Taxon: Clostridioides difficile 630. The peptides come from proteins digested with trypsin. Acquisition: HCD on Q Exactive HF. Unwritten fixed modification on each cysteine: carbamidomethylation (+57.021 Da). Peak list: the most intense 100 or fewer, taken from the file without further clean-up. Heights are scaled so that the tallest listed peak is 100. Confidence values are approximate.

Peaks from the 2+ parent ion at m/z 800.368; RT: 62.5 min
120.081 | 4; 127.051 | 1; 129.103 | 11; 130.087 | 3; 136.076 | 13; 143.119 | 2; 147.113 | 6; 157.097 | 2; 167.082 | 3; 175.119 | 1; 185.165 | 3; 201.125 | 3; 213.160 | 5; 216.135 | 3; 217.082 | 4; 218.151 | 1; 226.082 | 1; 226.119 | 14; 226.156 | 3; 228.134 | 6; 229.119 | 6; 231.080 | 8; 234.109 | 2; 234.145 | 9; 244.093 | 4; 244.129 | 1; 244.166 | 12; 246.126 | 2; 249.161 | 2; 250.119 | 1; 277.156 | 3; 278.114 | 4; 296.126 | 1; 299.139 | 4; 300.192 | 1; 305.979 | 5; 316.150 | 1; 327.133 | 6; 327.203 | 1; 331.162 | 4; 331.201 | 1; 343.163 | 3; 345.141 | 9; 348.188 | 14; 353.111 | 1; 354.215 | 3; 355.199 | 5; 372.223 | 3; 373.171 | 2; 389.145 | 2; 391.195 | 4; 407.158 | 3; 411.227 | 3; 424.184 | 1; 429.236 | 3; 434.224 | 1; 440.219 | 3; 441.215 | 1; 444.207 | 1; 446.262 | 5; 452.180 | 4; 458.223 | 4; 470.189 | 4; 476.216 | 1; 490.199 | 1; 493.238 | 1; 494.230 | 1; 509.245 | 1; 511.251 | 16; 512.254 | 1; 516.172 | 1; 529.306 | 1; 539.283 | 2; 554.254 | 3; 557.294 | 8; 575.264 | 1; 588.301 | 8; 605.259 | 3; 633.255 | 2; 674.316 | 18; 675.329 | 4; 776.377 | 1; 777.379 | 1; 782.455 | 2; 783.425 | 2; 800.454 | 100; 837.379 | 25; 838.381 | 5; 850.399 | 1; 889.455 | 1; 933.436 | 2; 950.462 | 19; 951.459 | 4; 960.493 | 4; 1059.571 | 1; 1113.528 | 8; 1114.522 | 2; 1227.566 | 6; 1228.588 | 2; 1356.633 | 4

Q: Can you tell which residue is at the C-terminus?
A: Lysine, written K.

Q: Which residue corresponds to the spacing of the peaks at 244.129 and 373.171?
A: The two peaks differ by 129.042; this matches glutamate (E), residue mass 129.043.

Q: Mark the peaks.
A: 147.113 is y1+ +K; 234.145 is y2+ +S; 348.188 is y3+ +N; 511.251 is y4+ +Y; 674.316 is y5+ +Y; 837.379 is y6+ +Y; 950.462 is y7+ +L; 1113.528 is y8+ +Y; 1227.566 is y9+ +N; 244.129 is b3+ +GSV; 373.171 is b4+ +E; 129.103 is y1-H2O+; 130.087 is y1-NH3+; 331.162 is y3-NH3+; 493.238 is y4-H2O+; 494.230 is y4-NH3+; 933.436 is y7-NH3+; 127.051 is b2-H2O+; 226.119 is b3-H2O+; 470.189 is b5-NH3+; 633.255 is b6-NH3+; 216.135 is a3+; 201.125 is VE-CO internal; 226.082 is EN-H2O internal; 229.119 is VE internal; 244.093 is EN internal; 249.161 is YL-CO internal; 250.119 is NY-CO internal; 277.156 is YL internal; 278.114 is NY internal; 299.139 is YY-CO internal; 316.150 is SVE internal; 327.133 is YY internal; 343.163 is VEN internal; 389.145 is ENY-H2O internal; 391.195 is NYL internal; 407.158 is ENY internal; 440.219 is YLY internal; 490.199 is YYY internal; 136.076 is imm. Y; 512.254 is y4+ 13C; 838.381 is y6+ 13C; 951.459 is y7+ 13C; 1114.522 is y8+ 13C

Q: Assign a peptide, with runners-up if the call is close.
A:
- GSVENYLYYYNSK: confident, 99%

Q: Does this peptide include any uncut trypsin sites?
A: None were missed.

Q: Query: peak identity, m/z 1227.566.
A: The ion y9+ gives the peak at m/z 1227.566; it corresponds to the last 9 residues (NYLYYYNSK), charge 1+.

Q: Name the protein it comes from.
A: Glycerophosphotransferase (CD630_27750, Q183L4), residues 87 to 99.